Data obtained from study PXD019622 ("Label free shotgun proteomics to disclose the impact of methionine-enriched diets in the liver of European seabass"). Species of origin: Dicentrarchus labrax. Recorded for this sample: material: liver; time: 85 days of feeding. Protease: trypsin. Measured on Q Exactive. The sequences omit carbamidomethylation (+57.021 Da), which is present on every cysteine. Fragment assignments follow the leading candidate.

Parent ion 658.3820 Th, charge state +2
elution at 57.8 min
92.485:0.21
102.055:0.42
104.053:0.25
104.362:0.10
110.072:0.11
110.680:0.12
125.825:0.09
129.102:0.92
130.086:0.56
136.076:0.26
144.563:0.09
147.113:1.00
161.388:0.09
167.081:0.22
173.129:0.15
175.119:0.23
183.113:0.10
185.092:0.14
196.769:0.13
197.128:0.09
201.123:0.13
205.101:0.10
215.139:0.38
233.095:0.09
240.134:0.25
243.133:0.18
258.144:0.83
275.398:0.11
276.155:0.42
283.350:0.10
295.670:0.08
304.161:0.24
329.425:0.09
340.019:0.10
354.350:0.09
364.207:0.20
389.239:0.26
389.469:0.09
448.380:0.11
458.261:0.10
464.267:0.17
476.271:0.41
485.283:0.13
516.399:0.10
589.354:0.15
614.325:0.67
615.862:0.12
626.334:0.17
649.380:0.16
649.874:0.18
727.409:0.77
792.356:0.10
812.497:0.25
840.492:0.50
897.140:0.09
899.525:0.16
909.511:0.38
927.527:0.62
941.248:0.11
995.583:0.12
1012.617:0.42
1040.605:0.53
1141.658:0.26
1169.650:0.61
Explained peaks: y1 +K = 147.113; y2 +E = 276.155; y3 +L = 389.239; y4 +S = 476.271; y5 +L = 589.354; b4 = 485.283; b5 +E = 614.325; b6 +L = 727.409; b6++ = 364.207; b7 +L = 840.492; b8 +S = 927.527; b8++ = 464.267; b9 +L = 1040.605; b10 +E = 1169.650; y1-H2O = 129.102; y1-NH3 = 130.086; y2-H2O = 258.144; y4-H2O = 458.261; b8-H2O = 909.511; a7 = 812.497; a8 = 899.525; a9 = 1012.617; a10 = 1141.658; p-H2O++ = 649.380; p-NH3++ = 649.874; IS-CO internal = 173.129; IS-H2O internal = 183.113; IS internal = 201.123; EL-CO internal = 215.139; EL internal = 243.133; immonium E = 102.055
Likeliest peptide: RISQELLSLEK (prob. 99%)
Chemical formula: C57H102N16O19
Precursor mass error: -1.0 ppm
Bond coverage: 7 of 10
Precursor neutral mass: 1314.749 Da